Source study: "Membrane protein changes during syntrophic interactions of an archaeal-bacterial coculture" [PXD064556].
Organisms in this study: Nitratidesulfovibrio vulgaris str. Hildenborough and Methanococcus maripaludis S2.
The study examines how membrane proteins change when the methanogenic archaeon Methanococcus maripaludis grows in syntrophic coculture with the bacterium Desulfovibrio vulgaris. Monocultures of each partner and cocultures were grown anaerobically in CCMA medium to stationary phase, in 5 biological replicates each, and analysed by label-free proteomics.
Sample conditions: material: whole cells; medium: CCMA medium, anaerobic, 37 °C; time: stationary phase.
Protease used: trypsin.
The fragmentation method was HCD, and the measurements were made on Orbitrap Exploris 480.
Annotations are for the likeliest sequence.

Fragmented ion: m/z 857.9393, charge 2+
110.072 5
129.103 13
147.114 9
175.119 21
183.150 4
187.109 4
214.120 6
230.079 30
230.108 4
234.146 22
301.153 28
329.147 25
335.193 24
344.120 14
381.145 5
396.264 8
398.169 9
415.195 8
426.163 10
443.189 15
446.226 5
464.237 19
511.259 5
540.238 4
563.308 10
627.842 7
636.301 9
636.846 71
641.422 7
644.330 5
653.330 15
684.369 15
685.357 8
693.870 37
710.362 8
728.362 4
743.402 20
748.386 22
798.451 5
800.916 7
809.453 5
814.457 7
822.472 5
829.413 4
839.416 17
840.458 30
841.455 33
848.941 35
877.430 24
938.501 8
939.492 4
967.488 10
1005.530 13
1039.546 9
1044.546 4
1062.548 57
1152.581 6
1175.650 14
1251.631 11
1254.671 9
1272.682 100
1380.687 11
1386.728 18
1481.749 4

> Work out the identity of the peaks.
y1 (147.114), y2 (234.146), y3 (335.193), y4 (464.237), y5 (563.308), y7 (748.386), y8 (877.430), y9 (1005.530), y10 (1062.548), y12 (1272.682), y12^2+ (636.846), y13 (1386.728), y13^2+ (693.870), y14^2+ (743.402), y15^2+ (800.916), b3 (230.079), b4 (329.147), b5 (443.189), b6 (540.238), b7 (653.330), b10 (967.488), b12 (1152.581), b13 (1251.631), b14 (1380.687), b15 (1481.749), y1-18 (129.103), y4-18 (446.226), y10-18 (1044.546), y12-18 (1254.671), y12-18^2+ (627.842), y13-17^2+ (685.357), b5-17 (426.163), b7-17 (636.301), a4 (301.153), a5 (415.195), a10 (939.492), p-18^2+ (848.941), internal VN (214.120), internal PLGK (396.264)

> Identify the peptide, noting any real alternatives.
GGDVNPLGKEGQVETSK
Estimated probability: 99%
Not ruled out: none

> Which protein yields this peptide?
Aldehyde:ferredoxin oxidoreductase, tungsten-containing (aor, Q72CV4, Nitratidesulfovibrio vulgaris), residues 456 to 472.